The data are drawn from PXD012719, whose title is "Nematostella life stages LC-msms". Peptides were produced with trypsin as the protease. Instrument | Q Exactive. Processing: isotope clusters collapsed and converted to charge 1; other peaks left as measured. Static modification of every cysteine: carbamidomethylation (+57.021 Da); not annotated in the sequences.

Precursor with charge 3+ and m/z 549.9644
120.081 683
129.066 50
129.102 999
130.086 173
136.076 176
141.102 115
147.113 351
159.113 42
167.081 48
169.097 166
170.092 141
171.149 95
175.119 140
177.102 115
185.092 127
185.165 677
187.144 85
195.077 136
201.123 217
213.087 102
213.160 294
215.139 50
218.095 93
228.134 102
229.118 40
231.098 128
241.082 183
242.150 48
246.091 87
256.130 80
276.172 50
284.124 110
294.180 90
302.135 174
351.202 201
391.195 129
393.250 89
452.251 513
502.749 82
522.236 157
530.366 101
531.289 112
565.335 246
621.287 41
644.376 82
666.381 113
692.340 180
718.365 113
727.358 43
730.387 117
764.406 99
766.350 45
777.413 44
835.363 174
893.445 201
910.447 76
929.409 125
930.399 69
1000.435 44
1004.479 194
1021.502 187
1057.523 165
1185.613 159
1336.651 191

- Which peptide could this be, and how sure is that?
  IVVSDIQESFHFVK
Conf.: confident, 98%

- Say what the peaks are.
  147.113 → y1
393.250 → y3
764.406 → y6
893.445 → y7
1021.502 → y8
1336.651 → y11
718.365 → y12(2+)
213.160 → b2
129.102 → y1-H2O
130.086 → y1-NH3
1004.479 → y8-NH3
502.749 → y8-NH3(2+)
185.165 → a2
284.124 → internal VSD-H2O
302.135 → internal VSD
120.081 → immonium F

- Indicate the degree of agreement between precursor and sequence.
  m/z (calc) = 549.9629; error = +2.8 ppm.